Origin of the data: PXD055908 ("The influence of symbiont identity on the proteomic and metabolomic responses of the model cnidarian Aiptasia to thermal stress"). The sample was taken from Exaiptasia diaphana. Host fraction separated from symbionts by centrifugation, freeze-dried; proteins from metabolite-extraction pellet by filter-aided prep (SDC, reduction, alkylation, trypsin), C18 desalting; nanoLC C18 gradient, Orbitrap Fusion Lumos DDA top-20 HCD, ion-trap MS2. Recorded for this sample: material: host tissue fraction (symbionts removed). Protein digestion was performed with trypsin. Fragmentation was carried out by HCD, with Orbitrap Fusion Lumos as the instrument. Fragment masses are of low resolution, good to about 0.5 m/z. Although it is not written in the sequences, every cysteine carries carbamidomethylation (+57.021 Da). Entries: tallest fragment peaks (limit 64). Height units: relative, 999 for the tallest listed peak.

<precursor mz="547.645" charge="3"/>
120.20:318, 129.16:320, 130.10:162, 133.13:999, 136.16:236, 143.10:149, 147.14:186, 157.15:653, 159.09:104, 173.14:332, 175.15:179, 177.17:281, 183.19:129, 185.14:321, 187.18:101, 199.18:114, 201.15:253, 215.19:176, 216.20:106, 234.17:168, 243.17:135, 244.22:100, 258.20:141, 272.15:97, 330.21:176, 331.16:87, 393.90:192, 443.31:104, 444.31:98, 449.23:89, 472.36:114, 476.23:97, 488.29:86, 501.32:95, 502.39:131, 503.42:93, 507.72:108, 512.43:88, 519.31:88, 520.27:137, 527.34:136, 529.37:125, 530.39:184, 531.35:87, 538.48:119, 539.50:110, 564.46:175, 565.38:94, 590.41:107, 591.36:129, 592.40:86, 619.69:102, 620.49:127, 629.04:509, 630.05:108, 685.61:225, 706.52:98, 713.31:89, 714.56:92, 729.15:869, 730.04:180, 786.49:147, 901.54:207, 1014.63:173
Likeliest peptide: ALSIELLDERGPLSK
Est. probability: 99%
Mods: none | Chemical formula: C72H125N19O24 | Share of listed intensity explained: 40%
Explained peaks:
  129.16 y1-H2O
  147.14 y1
  157.15 a2
  185.14 b2
  234.17 y2
  272.15 b3
  330.21 y3-NH3
  393.90 y7(2+)
  444.31 y4
  501.32 y5
  507.72 y9(2+)
  564.46 y10(2+)
  629.04 y11(2+)
  685.61 y12(2+)
  729.15 y13(2+)
  786.49 y7
  901.54 y8
  1014.63 y9